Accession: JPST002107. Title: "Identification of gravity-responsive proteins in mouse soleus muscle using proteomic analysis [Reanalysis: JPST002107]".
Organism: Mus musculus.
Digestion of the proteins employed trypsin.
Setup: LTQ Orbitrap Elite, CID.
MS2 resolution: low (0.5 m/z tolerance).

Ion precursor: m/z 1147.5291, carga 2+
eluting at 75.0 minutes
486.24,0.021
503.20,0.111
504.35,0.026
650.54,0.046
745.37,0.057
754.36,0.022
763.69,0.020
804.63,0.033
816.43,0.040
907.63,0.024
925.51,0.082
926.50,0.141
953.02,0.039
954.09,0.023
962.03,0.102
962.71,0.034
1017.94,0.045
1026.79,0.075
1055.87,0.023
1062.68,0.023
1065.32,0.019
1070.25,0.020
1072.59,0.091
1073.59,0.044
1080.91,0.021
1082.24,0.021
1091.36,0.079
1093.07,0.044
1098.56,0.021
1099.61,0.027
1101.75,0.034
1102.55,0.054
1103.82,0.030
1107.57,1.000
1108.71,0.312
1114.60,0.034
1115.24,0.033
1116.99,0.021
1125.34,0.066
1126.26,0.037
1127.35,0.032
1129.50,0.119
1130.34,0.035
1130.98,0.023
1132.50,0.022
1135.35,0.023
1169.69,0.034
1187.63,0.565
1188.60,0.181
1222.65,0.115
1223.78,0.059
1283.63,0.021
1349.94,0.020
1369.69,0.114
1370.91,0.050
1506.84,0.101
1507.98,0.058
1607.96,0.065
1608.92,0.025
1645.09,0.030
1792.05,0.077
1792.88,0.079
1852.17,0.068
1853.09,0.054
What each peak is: 503.20 = y4, 1107.57 = y9, 1222.65 = y10 +D, 1369.69 = y11 +F, 1506.84 = y12 +H, 804.63 = y13++ +T, 926.50 = y15++ +PF, 962.03 = y16++ +A, 925.51 = b8, 1072.59 = b9 +F, 1187.63 = b10 +D, 486.24 = y4-NH3, 907.63 = b8-H2O, 1169.69 = b10-H2O, 504.35 = y4 isotope, 1073.59 = b9 isotope, 1108.71 = y9 isotope, 1188.60 = b10 isotope, 1223.78 = y10 isotope, 1507.98 = y12 isotope
Candidates, best first:
1. (cam)-GKEAPFTHFDPSC(cam)LFPAC(cam)R | about even
2. GK(cam)EAPFTHFDPSC(cam)LFPAC(cam)R | less likely
Same sequence; the site is what is uncertain.
Precursor neutral mass: 2293.044 Da